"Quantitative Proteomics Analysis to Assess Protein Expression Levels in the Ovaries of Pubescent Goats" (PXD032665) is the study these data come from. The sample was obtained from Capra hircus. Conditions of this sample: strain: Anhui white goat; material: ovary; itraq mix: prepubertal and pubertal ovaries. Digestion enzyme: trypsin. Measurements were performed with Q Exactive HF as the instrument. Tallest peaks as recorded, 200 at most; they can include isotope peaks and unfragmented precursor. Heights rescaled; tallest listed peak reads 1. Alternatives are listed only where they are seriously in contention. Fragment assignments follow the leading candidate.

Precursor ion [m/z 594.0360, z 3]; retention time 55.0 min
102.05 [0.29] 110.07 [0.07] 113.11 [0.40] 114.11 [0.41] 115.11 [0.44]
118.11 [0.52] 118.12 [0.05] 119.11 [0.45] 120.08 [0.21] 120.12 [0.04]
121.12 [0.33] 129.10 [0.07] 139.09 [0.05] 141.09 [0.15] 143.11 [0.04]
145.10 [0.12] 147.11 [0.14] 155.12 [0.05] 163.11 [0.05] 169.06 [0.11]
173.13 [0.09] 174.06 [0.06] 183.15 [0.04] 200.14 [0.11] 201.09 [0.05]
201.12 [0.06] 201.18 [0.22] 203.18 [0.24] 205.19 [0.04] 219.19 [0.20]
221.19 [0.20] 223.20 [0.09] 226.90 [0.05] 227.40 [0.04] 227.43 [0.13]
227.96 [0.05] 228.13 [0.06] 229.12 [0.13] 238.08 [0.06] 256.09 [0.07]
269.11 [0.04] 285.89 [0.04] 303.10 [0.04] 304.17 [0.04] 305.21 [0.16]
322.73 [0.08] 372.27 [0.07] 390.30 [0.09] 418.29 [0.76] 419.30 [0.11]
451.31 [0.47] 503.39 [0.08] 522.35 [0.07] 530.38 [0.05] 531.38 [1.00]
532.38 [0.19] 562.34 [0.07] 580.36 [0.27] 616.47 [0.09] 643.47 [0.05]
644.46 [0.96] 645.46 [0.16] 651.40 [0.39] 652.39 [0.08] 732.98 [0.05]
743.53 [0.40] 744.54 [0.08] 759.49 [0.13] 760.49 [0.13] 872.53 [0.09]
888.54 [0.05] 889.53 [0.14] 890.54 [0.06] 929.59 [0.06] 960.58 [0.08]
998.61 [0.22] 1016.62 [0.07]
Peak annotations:
451.31,y1
580.36,y2
651.40,y3
418.29,b1
531.38,b2
644.46,b3
743.53,b4
929.59,b6
1016.62,b7
998.61,b7-H2O
390.30,a1
503.39,a2
616.47,a3
173.13,int. SI-CO
201.12,int. SI
229.12,int. VE
102.05,imm(E)
305.21,intact tag
113.11,tag reporter
114.11,tag reporter
115.11,tag reporter
118.11,tag reporter
118.12,tag reporter
119.11,tag reporter
121.12,tag reporter
419.30,b1 13C
532.38,b2 13C
645.46,b3 13C
Potential peptides:
* (itraq8)-LLLVEGSIAEK(itraq8) (very strong, 99%)
Mods: an iTRAQ 8-plex tag on the N-terminus and an iTRAQ 8-plex tag on K11
Error: -5.9 ppm
Intensity explained: 67%
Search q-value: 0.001
Neutral mass: 1779.086 Da
Order taken from the database: E5-G6